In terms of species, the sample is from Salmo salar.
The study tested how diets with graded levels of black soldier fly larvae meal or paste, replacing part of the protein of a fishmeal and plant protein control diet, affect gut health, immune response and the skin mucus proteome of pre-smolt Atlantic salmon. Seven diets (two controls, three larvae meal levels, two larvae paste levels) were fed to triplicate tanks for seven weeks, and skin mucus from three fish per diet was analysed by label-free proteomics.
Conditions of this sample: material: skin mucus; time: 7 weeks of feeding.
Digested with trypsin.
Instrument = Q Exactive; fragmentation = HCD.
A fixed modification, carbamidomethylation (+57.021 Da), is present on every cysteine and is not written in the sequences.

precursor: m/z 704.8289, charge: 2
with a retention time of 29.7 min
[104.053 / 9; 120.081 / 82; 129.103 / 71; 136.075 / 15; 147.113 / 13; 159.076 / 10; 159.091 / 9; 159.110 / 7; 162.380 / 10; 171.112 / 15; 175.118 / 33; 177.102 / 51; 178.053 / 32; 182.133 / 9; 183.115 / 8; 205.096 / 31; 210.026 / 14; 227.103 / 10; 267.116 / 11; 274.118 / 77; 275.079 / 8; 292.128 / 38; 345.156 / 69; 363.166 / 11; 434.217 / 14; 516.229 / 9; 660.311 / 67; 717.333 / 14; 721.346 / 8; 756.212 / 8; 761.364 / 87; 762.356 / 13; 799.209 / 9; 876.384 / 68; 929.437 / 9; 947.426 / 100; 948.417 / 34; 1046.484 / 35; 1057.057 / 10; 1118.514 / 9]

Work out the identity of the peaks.
175.118 → y1 +R
434.217 → y3 +MQ
660.311 → y5 +PE
761.364 → y6 +T
876.384 → y7 +D
947.426 → y8 +A
1046.484 → y9 +V
205.096 → b2 +GF
292.128 → b3 +S
363.166 → b4 +A
274.118 → b3-H2O
345.156 → b4-H2O
177.102 → a2
159.076 → int(SA)
171.112 → int(AV)
227.103 → int(PE)
104.053 → immonium M
120.081 → immonium F

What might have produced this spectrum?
{"GFSAVADTPEMQR": "99%"}

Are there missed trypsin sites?
No.

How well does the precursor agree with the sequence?
Expected m/z 704.8299; deviation -1.4 ppm.